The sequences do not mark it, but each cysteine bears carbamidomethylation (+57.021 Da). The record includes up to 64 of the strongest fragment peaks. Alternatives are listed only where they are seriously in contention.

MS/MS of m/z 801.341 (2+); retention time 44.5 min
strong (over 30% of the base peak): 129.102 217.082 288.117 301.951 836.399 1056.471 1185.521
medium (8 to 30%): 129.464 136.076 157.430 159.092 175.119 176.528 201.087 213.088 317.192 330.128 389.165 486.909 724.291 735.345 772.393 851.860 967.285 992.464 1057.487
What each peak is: 136.076 (imm Y), 175.119 (y1), 201.087 (int. AE), 217.082 (b2), 288.117 (b3), 317.192 (y3), 330.128 (int. AEE), 735.345 (y7), 772.393 (y8-CH4SO), 836.399 (y8), 1056.471 (y10), 1185.521 (y11)
Peptide call: TDAEEGYTM(ox)EAAAAR, probability 99%
Mods: oxidation on M9
Theoretical neutral mass: 1600.6675 Da
Share of listed intensity explained: 58%
Backbone bonds with an ion: 8 of 14
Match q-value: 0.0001
Organism: Arabidopsis thaliana
Neutral mass: 1600.667 Da
Order not fixed by the main ion series: T1-D2, G6-Y7, M9-A12

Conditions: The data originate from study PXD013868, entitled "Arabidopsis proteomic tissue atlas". This one is from Arabidopsis thaliana. The sample: strain: Columbia-0; genotype: wild type. Enzymatic digestion was performed using trypsin. Mass spectrometer Q Exactive HF, fragmentation HCD.